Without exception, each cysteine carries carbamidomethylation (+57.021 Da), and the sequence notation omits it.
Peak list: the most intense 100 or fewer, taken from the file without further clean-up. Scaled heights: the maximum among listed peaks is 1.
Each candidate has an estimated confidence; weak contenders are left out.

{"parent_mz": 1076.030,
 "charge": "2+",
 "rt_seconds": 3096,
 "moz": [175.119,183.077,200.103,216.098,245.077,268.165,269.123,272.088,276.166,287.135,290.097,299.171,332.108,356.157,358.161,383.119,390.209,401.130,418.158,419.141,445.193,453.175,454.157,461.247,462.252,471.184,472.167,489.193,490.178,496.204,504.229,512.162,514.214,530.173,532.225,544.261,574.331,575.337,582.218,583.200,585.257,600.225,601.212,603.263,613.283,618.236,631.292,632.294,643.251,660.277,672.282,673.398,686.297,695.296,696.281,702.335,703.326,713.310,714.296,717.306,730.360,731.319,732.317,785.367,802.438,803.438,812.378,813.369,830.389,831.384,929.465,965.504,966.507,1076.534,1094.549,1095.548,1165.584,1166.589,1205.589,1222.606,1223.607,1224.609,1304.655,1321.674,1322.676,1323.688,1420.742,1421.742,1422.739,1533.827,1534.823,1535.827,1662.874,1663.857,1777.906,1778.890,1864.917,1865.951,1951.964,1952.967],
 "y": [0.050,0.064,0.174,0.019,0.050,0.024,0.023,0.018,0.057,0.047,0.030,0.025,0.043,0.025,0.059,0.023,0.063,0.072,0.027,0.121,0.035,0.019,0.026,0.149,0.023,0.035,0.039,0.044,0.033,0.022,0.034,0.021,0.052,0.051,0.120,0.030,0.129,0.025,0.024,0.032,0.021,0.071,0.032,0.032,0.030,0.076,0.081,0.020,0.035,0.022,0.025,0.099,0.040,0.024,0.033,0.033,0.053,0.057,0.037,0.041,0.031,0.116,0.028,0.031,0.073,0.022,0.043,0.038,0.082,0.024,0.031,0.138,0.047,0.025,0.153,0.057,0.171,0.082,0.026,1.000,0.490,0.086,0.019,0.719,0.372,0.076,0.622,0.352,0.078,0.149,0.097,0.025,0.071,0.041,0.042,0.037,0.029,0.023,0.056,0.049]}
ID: AQSSDEIVVGAEYEVLANTR
Confidence: 99%
Modified residues: none | Monoisotopic mass: 2150.0491 Da | Matched intensity: 85% | Cleavages seen: 18 of 19 | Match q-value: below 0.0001 | Neutral mass: 2150.045 Da
Peak assignments:
175.12	y1
183.08	b2-NH3
200.10	b2
216.10	int. QS
245.08	int. DE
269.12	b3-H2O
272.09	int. SSD-H2O
276.17	y2
287.14	b3
290.10	int. SSD
299.17	int. LAN
332.11	int. SDE
356.16	b4-H2O
358.16	int. DEI
390.21	y3
418.16	int. QSSD
419.14	int. SSDE
445.19	int. SDEI
461.25	y4
462.25	y4 iso1
471.18	b5-H2O
472.17	b5-NH3
489.19	b5
574.33	y5
575.34	y5 iso1
600.23	b6-H2O
601.21	b6-NH3
618.24	b6
673.40	y6
703.33	a7
713.31	b7-H2O
714.30	b7-NH3
731.32	b7
732.32	b7 iso1
802.44	y7
803.44	y7 iso1
812.38	b8-H2O
813.37	b8-NH3
830.39	b8
929.47	b9
965.50	y8
966.51	y8 iso1
1094.55	y9
1095.55	y9 iso1
1165.58	y10
1166.59	y10 iso1
1205.59	y11-NH3
1222.61	y11
1223.61	y11 iso1
1224.61	y11 iso2
1304.66	y12-NH3
1321.67	y12
1322.68	y12 iso1
1323.69	y12 iso2
1420.74	y13
1421.74	y13 iso1
1422.74	y13 iso2
1533.83	y14
1534.82	y14 iso1
1535.83	y14 iso2
1662.87	y15
1777.91	y16
1864.92	y17
1951.96	y18
1952.97	y18 iso1

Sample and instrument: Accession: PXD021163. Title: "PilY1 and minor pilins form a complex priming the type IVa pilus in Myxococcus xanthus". Species of origin: Myxococcus xanthus DK 1622. Experimental condition: strain: DK1622 derivative. Enzyme used for proteolysis: trypsin. Measurements were performed with Q Exactive as the instrument.